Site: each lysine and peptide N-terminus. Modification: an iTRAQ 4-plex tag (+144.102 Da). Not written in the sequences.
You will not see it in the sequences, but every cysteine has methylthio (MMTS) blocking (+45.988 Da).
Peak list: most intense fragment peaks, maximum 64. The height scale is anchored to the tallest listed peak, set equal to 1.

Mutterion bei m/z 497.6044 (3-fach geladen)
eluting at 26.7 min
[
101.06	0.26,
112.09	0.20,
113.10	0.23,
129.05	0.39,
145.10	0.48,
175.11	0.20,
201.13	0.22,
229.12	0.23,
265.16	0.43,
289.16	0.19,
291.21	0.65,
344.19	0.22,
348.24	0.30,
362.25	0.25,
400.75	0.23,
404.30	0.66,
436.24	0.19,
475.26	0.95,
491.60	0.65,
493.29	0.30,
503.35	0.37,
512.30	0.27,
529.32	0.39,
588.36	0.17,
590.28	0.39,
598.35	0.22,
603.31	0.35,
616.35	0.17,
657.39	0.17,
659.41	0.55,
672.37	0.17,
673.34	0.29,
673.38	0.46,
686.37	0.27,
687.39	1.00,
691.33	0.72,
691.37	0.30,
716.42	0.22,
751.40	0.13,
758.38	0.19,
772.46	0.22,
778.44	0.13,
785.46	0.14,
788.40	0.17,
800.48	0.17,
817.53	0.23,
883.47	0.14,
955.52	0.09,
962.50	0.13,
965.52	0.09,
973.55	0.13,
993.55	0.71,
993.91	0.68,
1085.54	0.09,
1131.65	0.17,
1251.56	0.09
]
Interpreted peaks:
229.12,y4-H2O++
265.16,b3++
289.16,y2
344.19,b5++
475.26,y4
491.60,precursor-H2O+++
512.30,b3-NH3
529.32,b3
588.36,a4
590.28,y5
598.35,b4-H2O
616.35,b4
673.34,y6-H2O
687.39,b5
691.33,y6
800.48,b6
962.50,y9
Peptide call: RIDSALTDSVNR, high, 99%
Precursor error: -3.8 ppm
Explained intensity: 38%
Bonds covered: 7 of 11
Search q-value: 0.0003
Stretches of unproven order: R1-D3, S9-V10, N11-R12

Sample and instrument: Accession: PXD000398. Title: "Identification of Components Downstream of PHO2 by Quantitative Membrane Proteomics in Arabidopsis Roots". Origin (species): Arabidopsis thaliana. The sample: material: root; fraction: SCX fraction 48. Digestion of the proteins employed trypsin. These spectra were measured on TripleTOF 5600.